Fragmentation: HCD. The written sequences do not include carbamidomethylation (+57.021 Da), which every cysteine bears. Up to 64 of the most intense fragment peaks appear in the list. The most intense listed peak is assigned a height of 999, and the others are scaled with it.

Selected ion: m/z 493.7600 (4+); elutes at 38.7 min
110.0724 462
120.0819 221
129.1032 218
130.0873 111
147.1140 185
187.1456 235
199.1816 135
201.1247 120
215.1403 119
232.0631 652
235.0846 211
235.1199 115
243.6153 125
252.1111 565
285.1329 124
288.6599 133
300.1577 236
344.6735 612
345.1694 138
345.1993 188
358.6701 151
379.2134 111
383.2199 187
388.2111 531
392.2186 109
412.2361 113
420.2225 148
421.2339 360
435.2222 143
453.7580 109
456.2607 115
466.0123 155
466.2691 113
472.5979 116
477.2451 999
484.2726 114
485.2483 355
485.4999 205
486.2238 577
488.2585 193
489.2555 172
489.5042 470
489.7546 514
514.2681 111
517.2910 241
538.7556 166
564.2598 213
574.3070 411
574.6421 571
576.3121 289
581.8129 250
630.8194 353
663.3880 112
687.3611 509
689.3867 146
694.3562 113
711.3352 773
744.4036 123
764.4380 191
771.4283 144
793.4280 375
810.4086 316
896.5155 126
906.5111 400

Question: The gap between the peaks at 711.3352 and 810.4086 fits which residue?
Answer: The residue mass of valine (V) is 99.0684, which matches the gap of 99.0734.

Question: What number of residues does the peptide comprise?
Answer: It has 17 residues.

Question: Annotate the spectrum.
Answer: 147.1140: y1, 435.2222: y4, 564.2598: y5, 711.3352: y6, 810.4086: y7, 538.7556: y9++, 630.8194: y11++, 687.3611: y12++, 574.3070: y15+++, 252.1111: b2, 486.2238: b4, 243.6153: b4++, 300.1577: b5++, 392.2186: b7++, 896.5155: b8, 517.2910: b9++, 345.1993: b9+++, 581.8129: b10++, 388.2111: b10+++, 421.2339: b11+++, 129.1032: y1-H2O, 130.0873: y1-NH3, 235.0846: b2-NH3, 489.2555: p-H2O++++, 489.5042: p-NH3++++, 235.1199: int HP, 110.0724: Imm-H, 120.0819: Imm-F, 489.7546: p-NH3++++ 13C, 574.6421: y15+++ 13C

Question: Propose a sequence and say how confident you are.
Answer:
1. NHPHIIAIHEVFENSSK	confident, 99%

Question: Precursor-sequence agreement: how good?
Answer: Theoretical m/z = 493.7563, thus error = +7.4 ppm.

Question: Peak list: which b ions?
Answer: b2, b4, b5, b7, b8, b9, b10 and b11.

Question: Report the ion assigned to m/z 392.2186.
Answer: That's b7++ at m/z 392.2186, in other words the first 7 residues (NHPHIIA), charge 2+.